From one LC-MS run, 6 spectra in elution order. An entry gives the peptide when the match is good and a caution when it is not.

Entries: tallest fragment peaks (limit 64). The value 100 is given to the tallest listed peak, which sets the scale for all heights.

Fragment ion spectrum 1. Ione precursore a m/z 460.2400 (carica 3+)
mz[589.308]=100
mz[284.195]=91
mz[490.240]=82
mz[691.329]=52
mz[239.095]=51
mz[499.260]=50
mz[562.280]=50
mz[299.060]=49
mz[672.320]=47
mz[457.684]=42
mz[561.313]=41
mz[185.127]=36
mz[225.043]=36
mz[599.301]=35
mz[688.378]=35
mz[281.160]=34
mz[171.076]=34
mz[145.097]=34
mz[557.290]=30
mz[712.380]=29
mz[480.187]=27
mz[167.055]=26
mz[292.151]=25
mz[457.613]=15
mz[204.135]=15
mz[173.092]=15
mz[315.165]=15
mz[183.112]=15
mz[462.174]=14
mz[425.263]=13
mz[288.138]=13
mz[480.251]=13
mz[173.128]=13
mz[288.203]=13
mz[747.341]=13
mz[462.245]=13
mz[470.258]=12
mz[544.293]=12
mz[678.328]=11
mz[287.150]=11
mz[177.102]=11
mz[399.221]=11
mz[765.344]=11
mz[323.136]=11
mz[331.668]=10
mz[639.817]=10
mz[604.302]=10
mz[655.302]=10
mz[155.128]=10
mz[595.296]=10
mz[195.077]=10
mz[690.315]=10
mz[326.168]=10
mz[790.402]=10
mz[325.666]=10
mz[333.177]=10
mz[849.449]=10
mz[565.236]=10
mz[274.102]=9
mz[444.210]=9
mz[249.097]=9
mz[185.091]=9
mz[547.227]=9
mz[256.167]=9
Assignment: GFREVVETQEGK [0.90]
Fragment matches: b5 (589.308) | b4 (490.240) | y6 (691.329) | y5 (562.280) | a5 (561.313) | b6 (688.378) | y2 (204.135) | y3-H2O (315.165) | a4 (462.245) | a2 (177.102) | y7 (790.402) | y3 (333.177) | y4-NH3 (444.210)

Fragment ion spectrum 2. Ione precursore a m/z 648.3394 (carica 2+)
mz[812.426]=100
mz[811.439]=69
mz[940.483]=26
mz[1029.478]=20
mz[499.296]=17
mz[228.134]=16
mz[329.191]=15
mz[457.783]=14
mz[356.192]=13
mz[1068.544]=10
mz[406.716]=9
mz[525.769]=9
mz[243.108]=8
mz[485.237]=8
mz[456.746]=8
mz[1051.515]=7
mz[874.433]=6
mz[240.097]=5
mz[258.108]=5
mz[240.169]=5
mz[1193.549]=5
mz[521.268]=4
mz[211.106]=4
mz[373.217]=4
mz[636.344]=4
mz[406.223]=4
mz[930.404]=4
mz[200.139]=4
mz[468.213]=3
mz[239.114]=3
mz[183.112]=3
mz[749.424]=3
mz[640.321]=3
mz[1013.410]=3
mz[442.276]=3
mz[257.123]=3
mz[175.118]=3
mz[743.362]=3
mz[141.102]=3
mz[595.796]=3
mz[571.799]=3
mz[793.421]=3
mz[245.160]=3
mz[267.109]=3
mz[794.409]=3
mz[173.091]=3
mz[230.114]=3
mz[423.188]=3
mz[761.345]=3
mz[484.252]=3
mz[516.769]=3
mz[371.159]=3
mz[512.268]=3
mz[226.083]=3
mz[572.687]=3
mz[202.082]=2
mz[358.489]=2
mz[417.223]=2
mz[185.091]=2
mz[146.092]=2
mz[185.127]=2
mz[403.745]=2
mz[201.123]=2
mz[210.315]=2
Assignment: LNQQ(+0.98)PSQGLGPR [0.95]
Fragment matches: y8 (811.439) | y9 (940.483) | y5 (499.296) | b2 (228.134) | y3 (329.191) | b3 (356.192) | y10 (1068.544) | y10-H2O^2 (525.769) | int. NQ (243.108) | b4 (485.237) | y10-NH3 (1051.515) | int. QQ(+0.98) (258.108) | b2-NH3 (211.106) | y8^2 (406.223) | a2 (200.139) | b4-NH3 (468.213) | y4 (442.276) | y1 (175.118) | y8-H2O (793.421) | y8-NH3 (794.409) | int. QQ(+0.98)-CO (230.114) | int. PS (185.091)

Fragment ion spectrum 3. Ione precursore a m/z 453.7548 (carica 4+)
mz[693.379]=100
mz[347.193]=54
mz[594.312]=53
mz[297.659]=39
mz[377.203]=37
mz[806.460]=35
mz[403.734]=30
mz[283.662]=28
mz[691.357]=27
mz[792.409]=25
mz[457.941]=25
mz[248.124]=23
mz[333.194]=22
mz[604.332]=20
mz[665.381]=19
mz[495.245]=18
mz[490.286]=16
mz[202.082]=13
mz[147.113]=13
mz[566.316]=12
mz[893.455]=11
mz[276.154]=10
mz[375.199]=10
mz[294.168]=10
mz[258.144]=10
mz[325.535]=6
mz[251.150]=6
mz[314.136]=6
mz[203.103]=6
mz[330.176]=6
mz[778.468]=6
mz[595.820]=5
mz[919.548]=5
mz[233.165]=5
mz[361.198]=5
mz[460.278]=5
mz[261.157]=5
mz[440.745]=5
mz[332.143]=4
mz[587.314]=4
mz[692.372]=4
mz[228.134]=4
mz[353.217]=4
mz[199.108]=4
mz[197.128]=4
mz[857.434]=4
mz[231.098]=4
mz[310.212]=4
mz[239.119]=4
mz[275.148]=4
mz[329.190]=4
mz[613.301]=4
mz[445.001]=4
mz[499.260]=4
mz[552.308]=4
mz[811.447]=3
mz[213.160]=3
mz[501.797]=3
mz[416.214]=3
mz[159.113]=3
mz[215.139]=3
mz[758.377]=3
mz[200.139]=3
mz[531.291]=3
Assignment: RHSNVVILTTSNITEK [0.99]
Fragment matches: b6 (693.379) | b6^2 (347.193) | b5 (594.312) | b5^2 (297.659) | y3 (377.203) | b7 (806.460) | b7^2 (403.734) | y6 (691.357) | y7 (792.409) | b4^2 (248.124) | y5 (604.332) | a6 (665.381) | b4 (495.245) | y4 (490.286) | int. SN (202.082) | y1 (147.113) | a5 (566.316) | y8 (893.455) | y2 (276.154) | b2 (294.168) | y2-H2O (258.144) | int. TT (203.103) | a7 (778.468) | b8 (919.548) | b8^2 (460.278) | int. NI (228.134) | int. LT-H2O (197.128) | int. TE (231.098) | b4-H2O^2 (239.119) | int. VI (213.160) | b9-H2O^2 (501.797) | int. TSNI (416.214) | int. LT (215.139) | int. NI-CO (200.139)

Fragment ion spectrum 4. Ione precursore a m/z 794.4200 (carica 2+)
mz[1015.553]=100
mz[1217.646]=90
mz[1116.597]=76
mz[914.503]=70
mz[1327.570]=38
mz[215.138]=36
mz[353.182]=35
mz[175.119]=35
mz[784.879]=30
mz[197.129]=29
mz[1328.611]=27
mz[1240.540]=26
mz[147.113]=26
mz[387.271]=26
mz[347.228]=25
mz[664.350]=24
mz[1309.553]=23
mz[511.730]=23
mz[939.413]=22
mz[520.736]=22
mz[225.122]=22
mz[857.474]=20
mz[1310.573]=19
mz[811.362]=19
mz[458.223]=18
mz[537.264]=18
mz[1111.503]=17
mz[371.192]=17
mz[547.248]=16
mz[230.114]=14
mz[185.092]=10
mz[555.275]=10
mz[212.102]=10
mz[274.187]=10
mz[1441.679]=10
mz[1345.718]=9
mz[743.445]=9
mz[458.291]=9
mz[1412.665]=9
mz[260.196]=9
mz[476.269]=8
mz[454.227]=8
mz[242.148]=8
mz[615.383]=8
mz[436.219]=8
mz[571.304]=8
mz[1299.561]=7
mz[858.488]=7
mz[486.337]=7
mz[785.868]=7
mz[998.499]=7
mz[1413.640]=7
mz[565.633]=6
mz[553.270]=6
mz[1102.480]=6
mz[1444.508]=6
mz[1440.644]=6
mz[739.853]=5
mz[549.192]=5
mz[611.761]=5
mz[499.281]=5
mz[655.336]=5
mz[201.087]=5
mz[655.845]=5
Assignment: EIQTTTGNQQ(+0.98)VLVR [0.95]
Fragment matches: y9 (1015.553) | y11 (1217.646) | y10 (1116.597) | y8 (914.503) | a2 (215.138) | b3-H2O (353.182) | y1 (175.119) | y3 (387.271) | y12-H2O^2 (664.350) | b2-H2O (225.122) | y7 (857.474) | b3 (371.192) | int. QT (230.114) | b5-H2O (555.275) | int. QT-H2O (212.102) | y2 (274.187) | y6 (743.445) | b4-H2O (454.227) | int. IQ (242.148) | y5 (615.383) | y4 (486.337)

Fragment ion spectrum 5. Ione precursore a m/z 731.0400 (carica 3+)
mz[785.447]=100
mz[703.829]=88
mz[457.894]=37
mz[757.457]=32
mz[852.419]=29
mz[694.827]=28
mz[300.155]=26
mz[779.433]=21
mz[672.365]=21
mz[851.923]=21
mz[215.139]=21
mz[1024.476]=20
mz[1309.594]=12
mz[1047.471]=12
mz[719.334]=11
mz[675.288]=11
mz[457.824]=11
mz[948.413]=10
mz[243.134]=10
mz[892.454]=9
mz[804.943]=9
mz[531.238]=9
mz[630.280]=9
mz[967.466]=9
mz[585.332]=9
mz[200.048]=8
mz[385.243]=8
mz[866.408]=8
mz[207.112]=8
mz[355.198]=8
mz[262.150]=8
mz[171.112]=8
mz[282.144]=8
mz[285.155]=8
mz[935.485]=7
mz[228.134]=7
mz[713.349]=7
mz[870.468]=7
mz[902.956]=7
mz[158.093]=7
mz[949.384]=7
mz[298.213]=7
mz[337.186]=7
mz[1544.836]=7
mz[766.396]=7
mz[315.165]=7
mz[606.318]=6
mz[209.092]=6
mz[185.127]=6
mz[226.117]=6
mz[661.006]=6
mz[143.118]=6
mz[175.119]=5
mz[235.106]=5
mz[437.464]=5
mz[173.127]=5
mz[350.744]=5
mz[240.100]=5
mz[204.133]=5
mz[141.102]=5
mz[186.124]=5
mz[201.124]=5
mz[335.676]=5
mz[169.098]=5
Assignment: RLLSDSLPPSTGTFQ(+0.98)EAQSR [0.50]; alternatively RLLSDSLPPSTGTFQEAQ(+0.98)SR [0.50]
The doubt is over which residue is modified.
Fragment matches (top candidate): b7 (785.447) | y13^2 (703.829) | a7 (757.457) | y13-H2O^2 (694.827) | b6 (672.365) | y9 (1024.476) | y12 (1309.594) | y6 (719.334) | b17-H2O^2 (892.454) | y8 (967.466) | b5 (585.332) | y7 (866.408) | y2 (262.150) | int. PPS (282.144) | y1-NH3 (158.093) | y1 (175.119) | int. LS-CO (173.127) | int. LS (201.124)

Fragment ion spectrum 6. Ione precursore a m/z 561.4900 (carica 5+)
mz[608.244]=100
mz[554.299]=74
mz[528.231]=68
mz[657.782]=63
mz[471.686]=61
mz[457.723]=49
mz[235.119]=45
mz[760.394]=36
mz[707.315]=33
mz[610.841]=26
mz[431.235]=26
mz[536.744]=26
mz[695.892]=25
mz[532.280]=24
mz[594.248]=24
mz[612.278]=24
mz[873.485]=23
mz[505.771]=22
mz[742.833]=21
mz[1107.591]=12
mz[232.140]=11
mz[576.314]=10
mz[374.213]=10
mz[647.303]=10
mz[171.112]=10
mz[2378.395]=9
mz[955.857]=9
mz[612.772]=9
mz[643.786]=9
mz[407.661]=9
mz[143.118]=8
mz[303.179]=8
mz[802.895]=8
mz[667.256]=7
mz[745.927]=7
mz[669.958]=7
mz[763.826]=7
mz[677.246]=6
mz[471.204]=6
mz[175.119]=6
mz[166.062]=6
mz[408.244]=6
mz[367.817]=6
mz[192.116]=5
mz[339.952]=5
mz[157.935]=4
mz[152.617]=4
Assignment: RTC(+57.02)EEHQ(+0.98)LC(+57.02)VVAVLPHILDTGAAGR [0.90]
Fragment matches: b9^2 (608.244) | y11^2 (554.299) | b8^2 (528.231) | b10^2 (657.782) | b7^2 (471.686) | int. PH (235.119) | y8 (760.394) | b11^2 (707.315) | y12^2 (610.841) | y5 (431.235) | y14^2 (695.892) | y6 (532.280) | y9 (873.485) | y10^2 (505.771) | b12^2 (742.833) | y11 (1107.591) | y2 (232.140) | int. PHILD (576.314) | y4 (374.213) | y7 (647.303) | int. VA (171.112) | int. VA-CO (143.118) | y3 (303.179) | y1 (175.119)

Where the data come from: Source organism: Homo sapiens. Sample conditions: strain: U2OS; material: whole cell lysate; method: SILAC (light vs heavy arginine), Q Exactive Top10 DDA. The sample was digested using trypsin. Dissociation method: HCD.